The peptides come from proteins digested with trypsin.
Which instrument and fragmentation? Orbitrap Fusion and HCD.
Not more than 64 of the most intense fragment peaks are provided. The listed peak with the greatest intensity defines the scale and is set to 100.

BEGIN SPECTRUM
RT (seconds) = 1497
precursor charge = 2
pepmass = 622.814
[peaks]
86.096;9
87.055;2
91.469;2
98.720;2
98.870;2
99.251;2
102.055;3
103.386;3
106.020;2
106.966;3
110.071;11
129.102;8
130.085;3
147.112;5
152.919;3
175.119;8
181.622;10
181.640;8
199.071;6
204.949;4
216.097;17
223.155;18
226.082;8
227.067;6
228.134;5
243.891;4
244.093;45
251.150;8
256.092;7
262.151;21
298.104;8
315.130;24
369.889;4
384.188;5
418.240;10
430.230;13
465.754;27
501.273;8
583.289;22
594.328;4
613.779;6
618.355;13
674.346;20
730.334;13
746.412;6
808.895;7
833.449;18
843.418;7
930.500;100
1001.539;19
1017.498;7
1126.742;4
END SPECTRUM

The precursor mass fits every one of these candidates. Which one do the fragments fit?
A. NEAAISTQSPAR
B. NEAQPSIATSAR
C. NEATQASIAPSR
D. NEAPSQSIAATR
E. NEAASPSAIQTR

Candidate D. b and y ions matched: 8 for A, 8 for B, 8 for C, 11 for D and 8 for E.

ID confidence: firm
What each peak is: 930.500 y9 | 244.093 b2 | 465.754 y9^2 | 315.130 b3 | 1001.539 y10 | 833.449 y8 | 216.097 a2 | 618.355 y6 | 418.240 y4 | 86.096 L/I immonium | 298.104 b3-NH3 | 501.273 y10^2 | 226.082 b2-H2O | 175.119 y1 | 227.067 b2-NH3 | 746.412 y7 | 384.188 int APSQ | 102.055 E immonium | 87.055 a1